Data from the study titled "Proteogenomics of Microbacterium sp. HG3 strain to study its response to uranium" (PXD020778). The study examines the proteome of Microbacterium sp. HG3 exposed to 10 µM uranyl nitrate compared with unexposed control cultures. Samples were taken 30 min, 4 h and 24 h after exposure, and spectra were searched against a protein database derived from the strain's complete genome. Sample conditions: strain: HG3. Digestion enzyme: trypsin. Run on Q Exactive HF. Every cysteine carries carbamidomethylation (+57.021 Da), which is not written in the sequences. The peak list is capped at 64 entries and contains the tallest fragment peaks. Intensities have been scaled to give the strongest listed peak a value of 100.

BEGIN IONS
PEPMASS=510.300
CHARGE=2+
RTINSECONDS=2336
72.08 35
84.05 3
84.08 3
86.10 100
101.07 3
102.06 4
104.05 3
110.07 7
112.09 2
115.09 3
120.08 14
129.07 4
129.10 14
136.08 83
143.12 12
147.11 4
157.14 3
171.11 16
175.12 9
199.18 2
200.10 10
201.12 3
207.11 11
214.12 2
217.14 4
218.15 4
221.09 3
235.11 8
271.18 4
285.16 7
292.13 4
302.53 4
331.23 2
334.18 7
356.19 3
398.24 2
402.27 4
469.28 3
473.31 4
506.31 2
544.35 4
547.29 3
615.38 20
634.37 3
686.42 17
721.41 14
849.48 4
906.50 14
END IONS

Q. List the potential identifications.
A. IGYAAAAALAK
Estimated confidence: high, 99%

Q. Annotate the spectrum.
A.
imm(K-NH3) 84.08
imm(L/I) 86.10
y1-H2O+ 129.10
imm(Y) 136.08
a2+ 143.12
y1+ 147.11
b2+ 171.11
y2-NH3+ 201.12
internal YA-CO 207.11
internal AAA 214.12
y2+ 218.15
internal GY 221.09
internal YA 235.11
internal AAAA 285.16
internal GYA 292.13
y3+ 331.23
b3+ 334.18
y4+ 402.27
y5+ 473.31
y6+ 544.35
b6+ 547.29
y7+ 615.38
y8+ 686.42
y9+ 849.48
y10+ 906.50

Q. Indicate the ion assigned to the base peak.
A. m/z: 86.10 | Ion: imm(L/I) | Description: the immonium ion of leucine or isoleucine

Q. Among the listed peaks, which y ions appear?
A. y1, y2, y3, y4, y5, y6, y7, y8, y9 and y10.

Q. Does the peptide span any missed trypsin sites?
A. None present.